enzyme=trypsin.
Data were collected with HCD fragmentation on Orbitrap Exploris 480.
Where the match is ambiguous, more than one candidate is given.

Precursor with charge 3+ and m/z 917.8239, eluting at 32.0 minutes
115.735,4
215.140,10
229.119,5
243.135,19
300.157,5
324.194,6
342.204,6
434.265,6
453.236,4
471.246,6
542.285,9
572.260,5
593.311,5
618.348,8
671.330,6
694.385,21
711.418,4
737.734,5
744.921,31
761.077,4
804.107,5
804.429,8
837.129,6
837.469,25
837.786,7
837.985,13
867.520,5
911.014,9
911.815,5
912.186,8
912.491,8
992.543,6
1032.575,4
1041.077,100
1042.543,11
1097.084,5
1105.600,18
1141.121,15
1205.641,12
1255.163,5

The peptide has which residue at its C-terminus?
It is arginine (R).

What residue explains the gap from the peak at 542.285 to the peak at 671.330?
The gap is 129.045, which matches glutamate (E), residue mass 129.043.

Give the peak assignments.
- y6, 711.42
- y7 +R, 867.52
- y7(2+), 434.27
- y11(2+), 618.35
- y14(2+) +PGV, 744.92
- y16(2+) +GK, 837.47
- y17(2+) +F, 911.01
- y18(2+) +Y, 992.54
- y19(2+) +P, 1041.08
- y20(2+) +E, 1105.60
- y21(2+) +A, 1141.12
- y22(2+) +E, 1205.64
- y23(2+) +V, 1255.16
- b2 +EL, 243.14
- b3 +V, 342.20
- b4 +E, 471.25
- b5 +A, 542.29
- b6 +E, 671.33
- y6-NH3, 694.39
- y19-NH3(2+), 1032.58
- y20-NH3(2+), 1097.08
- b3-H2O, 324.19
- b4-H2O, 453.24
- a2, 215.14
- p-H2O(3+), 911.82
- internal VE, 229.12
- internal VEA, 300.16
- internal PYFGK, 593.31

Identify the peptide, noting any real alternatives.
ELVEAEPYFGKPGVPGVDRPPTQLR (prob. 0.99)

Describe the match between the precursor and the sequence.
The calculated m/z comes out at 917.8203, for an error of +3.9 ppm.